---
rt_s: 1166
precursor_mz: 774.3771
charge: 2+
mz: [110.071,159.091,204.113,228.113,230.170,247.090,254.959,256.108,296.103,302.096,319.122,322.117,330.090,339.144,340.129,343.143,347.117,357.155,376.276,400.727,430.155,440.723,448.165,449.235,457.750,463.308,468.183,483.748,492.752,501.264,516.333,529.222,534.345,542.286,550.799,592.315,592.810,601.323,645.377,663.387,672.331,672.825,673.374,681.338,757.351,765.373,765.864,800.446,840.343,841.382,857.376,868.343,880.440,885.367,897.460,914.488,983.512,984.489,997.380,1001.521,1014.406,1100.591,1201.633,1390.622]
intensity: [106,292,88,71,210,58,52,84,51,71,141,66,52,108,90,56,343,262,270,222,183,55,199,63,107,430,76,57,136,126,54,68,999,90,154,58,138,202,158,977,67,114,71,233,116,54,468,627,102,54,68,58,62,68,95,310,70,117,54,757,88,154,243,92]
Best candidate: WC[Carbamidomethyl]TVSNHEASK[TMT6plex], 0.99
Modifications: carbamidomethylation on C2 and a TMT 6/10/11-plex tag on K11
Molecular formula: C63[13C]4H103N18[15N]O21S
Precursor mass error: -0.3 ppm
Share of listed intensity explained: 86%
Taxon: Felis catus
Residues the ladder does not order: none
Peaks accounted for:
imm. H: 110.07
imm. W: 159.09
whole tag: 230.17
a2: 319.12
internal SNH: 339.14
b2: 347.12
y1: 376.28
y5++: 400.73
b3-H2O: 430.16
b3: 448.17
y6-NH3++: 449.24
y6++: 457.75
y2: 463.31
internal SNHE: 468.18
y7-NH3++: 492.75
y7++: 501.26
y3-H2O: 516.33
b4-H2O: 529.22
y3: 534.35
y8-NH3++: 542.29
y8++: 550.80
y9-H2O++: 592.32
y9-NH3++: 592.81
y9++: 601.32
y4-H2O: 645.38
y4: 663.39
y10-H2O++: 672.33
y10-NH3++: 672.83
y10++: 681.34
precursor-H2O++: 765.37
precursor-NH3++: 765.86
y5: 800.45
a7: 857.38
b7-NH3: 868.34
b7: 885.37
y6-NH3: 897.46
y6: 914.49
y7-H2O: 983.51
y7-NH3: 984.49
b8-NH3: 997.38
y7: 1001.52
b8: 1014.41
y8: 1100.59
y9: 1201.63

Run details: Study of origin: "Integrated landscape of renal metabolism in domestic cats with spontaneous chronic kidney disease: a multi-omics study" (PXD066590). The specimen is from Felis catus. Recorded for this sample: material: kidney medulla. Protease: trypsin. The instrument used was Orbitrap Fusion Lumos.